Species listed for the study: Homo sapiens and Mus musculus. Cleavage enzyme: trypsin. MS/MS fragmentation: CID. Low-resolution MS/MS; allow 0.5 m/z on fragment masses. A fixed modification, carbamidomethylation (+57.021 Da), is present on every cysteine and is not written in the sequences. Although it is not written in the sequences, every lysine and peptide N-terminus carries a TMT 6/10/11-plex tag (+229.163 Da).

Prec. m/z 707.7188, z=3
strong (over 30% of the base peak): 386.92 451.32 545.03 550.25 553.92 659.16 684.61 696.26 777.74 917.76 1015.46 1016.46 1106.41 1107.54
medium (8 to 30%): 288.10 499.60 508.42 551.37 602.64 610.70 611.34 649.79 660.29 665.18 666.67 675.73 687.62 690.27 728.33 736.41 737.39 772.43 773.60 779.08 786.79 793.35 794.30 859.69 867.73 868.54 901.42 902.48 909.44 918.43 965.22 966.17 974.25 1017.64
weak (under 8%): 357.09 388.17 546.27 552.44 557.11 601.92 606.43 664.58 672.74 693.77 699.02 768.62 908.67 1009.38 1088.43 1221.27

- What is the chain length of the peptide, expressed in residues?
  The peptide has 18 residues.

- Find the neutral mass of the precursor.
  Applying (m/z − 1.00728) × 3 yields 2120.135 Da.

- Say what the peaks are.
  288.10 y2; 386.92 y3 or b6^2; 451.32 b7^2; 508.42 b8^2; 550.25 y4; 551.37 y4 13C; 553.92 y10^2; 557.11 b9^2; 601.92 y11-18^2; 610.70 y11^2; 659.16 b5; 660.29 b5 13C; 665.18 b11^2; 675.73 y12^2; 736.41 y6; 772.43 b6; 773.60 b6 13C; 786.79 b14^2; 793.35 y7; 867.73 y16^2 or b15^2; 901.42 b7; 918.43 y17^2; 965.22 b17-18^2; 974.25 b17^2; 1009.38 y9; 1015.46 b8; 1088.43 y10-18; 1106.41 y10

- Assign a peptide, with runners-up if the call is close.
  GTSALLENPDTGSVYVLR
Assignment confidence: 0.99

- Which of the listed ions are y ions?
  y2, y4, y6, y7, y9, y10, y11, y12 and y17.

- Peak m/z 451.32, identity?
  mz=451.32; ion=b7^2; description=the first 7 residues (GTSALLE), charge 2+

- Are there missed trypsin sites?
  None were missed.